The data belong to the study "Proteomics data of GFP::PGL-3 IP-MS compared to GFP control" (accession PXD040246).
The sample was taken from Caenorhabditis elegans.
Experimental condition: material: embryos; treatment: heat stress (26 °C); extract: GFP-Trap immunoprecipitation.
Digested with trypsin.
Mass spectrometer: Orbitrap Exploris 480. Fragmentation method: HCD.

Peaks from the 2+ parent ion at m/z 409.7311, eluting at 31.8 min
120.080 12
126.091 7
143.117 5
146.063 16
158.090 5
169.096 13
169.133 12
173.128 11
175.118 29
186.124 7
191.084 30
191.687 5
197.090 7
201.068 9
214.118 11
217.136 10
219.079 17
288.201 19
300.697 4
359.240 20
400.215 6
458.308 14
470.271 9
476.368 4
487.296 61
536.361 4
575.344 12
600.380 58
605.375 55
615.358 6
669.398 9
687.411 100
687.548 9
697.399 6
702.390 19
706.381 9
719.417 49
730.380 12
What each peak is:
175.118 → y(1) +R
288.201 → y(2) +L
359.240 → y(3) +A
487.296 → y(4) +Q
600.380 → y(5) +I
300.697 → y(5) 2+
687.411 → y(6) +S
219.079 → b(2) +MS
158.090 → y(1)-NH3
470.271 → y(4)-NH3
669.398 → y(6)-H2O
201.068 → b(2)-H2O
191.084 → a(2)
400.215 → int(SIQA)
Candidate: MSIQALR
Conf.: 0.50
Could also be: MSQIALR (prob. 0.25)
Precursor neutral mass: 817.448 Da